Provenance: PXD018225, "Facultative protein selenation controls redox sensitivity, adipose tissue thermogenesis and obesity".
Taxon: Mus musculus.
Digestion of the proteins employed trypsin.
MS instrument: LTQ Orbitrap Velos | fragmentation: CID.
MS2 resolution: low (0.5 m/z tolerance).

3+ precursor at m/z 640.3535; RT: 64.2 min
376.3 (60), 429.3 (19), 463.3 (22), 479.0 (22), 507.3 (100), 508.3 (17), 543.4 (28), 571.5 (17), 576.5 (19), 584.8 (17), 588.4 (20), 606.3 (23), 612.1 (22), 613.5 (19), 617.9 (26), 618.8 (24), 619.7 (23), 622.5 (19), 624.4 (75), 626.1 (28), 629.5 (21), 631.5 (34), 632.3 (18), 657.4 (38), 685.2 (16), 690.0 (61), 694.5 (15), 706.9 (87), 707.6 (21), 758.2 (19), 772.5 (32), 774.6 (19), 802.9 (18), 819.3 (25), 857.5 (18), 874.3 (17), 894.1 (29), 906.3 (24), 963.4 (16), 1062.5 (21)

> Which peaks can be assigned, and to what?
y1 376.3; b6++ 429.3; b7++ 479.0; y2 507.3; y2 isotope 508.3; b8++ 543.4; y3-H2O 588.4; y3 606.3; b9++ 657.4; b10++ 706.9; b11++ 772.5; b6 857.5; y10++ 874.3; y5 963.4; y6 1062.5

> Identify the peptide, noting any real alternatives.
DGDK(tmt)LVVEC(nem)VMK(tmt)
Conf.: 99%

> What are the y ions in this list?
y1, y2, y3, y5, y6 and y10.

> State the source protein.
Fatty acid-binding protein, adipocyte (Fabp4, P04117), residues 110 to 121.

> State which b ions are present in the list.
b6, b7, b8, b9, b10 and b11.